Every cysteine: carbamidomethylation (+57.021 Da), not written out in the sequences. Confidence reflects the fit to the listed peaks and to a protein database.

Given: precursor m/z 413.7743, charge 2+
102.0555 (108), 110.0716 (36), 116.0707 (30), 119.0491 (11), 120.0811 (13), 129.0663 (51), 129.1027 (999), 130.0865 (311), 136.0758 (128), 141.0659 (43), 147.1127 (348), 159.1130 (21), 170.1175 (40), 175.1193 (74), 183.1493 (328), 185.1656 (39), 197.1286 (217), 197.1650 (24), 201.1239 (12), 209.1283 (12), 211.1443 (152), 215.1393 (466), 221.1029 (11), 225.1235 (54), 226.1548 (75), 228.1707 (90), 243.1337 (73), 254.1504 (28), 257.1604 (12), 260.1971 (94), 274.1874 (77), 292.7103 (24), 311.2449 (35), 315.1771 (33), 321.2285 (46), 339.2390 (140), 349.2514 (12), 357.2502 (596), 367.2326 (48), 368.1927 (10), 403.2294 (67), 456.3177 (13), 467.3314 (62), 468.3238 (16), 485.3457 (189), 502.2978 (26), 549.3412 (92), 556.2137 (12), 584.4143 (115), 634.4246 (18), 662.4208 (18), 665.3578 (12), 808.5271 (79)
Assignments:
147.1127 → y1 +K
260.1971 → y2 +I
357.2502 → y3 +P
485.3457 → y4 +K
584.4143 → y5 +V
292.7103 → y5++
349.2514 → y6++ +L
243.1337 → b2 +EL
129.1027 → y1-H2O
130.0865 → y1-NH3
339.2390 → y3-H2O
467.3314 → y4-H2O
468.3238 → y4-NH3
225.1235 → b2-H2O
549.3412 → b5-H2O
662.4208 → b6-H2O
102.0555 → a1
215.1393 → a2
183.1493 → internal PI-CO
211.1443 → internal PI
226.1548 → internal KP
228.1707 → internal VK
Rank 1: ELVKPIK - 99%
Mods: none
Share of listed intensity explained: 77%
Order not fixed by the main ion series: none

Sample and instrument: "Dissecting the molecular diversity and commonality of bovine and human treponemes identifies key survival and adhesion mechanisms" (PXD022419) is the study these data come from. Sample details: organism: Treponema pedis; material: cell pellet. For digestion, trypsin was used. The spectra were recorded on Q Exactive.